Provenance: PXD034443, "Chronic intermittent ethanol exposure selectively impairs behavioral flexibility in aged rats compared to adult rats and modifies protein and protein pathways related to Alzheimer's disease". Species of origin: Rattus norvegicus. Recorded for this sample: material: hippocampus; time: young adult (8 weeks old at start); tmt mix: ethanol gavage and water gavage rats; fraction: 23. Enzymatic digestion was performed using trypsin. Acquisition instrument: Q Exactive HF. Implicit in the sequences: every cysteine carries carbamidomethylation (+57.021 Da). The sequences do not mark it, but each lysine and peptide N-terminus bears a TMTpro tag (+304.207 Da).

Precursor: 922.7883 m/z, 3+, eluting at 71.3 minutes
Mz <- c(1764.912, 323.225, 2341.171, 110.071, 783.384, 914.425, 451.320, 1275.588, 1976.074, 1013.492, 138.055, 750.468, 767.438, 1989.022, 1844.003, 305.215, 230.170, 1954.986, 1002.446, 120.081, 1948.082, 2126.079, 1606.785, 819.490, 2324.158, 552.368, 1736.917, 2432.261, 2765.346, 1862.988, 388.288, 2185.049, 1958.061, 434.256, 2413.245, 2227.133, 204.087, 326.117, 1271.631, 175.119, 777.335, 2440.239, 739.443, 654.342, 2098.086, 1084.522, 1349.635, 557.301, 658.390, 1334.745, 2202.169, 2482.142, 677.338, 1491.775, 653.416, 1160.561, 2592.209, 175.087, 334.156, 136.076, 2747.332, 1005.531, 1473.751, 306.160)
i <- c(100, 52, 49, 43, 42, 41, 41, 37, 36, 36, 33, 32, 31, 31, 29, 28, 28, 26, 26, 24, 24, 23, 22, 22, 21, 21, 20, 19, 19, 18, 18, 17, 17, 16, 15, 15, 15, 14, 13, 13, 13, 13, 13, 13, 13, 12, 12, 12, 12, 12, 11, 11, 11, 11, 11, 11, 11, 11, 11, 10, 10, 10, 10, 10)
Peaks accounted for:
- y2 +CF, 326.117
- y6, 777.335
- y8 +PQ, 1002.446
- y10 +GK, 1491.775
- y11 +D, 1606.785
- b1 +E, 434.256
- b3 +GY, 654.342
- b4 +E, 783.384
- b5 +M, 914.425
- b6 +V, 1013.492
- b7 +F, 1160.561
- b8 +D, 1275.588
- b10 +GK, 1764.912
- y10-18, 1473.751
- b15-18, 2324.158
- a10, 1736.917
- int. PQHTNV, 677.338
- H immonium, 110.071
- F immonium, 120.081
- Y immonium, 136.076
- intact tag, 305.215
What it could be:
* EGYEMVFDGKPQHTNVCF: secure, 99%
PTMs: only the fixed ones; Calculated monoisotopic mass: 2765.3439 Da; Error: -0.3 ppm; Share of listed intensity explained: 39%; Bonds covered: 10 of 17; Species: Rattus norvegicus; Measured neutral mass: 2765.343 Da; Cleavage: one end was not made by the enzyme